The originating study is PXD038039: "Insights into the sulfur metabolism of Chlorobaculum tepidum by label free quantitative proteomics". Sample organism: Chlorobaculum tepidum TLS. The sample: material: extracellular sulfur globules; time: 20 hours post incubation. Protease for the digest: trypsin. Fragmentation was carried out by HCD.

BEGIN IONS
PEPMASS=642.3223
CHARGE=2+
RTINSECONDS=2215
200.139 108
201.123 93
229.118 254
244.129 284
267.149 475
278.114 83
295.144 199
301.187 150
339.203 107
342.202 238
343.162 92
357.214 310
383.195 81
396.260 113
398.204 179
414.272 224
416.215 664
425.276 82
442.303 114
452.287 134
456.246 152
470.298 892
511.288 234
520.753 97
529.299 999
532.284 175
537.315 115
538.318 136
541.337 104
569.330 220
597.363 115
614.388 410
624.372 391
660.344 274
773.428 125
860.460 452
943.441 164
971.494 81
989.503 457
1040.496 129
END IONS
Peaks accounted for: 532.284 y(5), 660.344 y(6), 773.428 y(7), 860.460 y(8), 989.503 y(9), 295.144 b(2), 971.494 y(9)-18, 267.149 a(2), 416.215 int. SLQS
Top candidate: FFESLQSNGVR
Certainty: firm, 99%
Mods: none; Chemical formula: C57H86N16O18; Mass error: -0.4 ppm; Intensity explained: 30%; Measured neutral mass: 1282.630 Da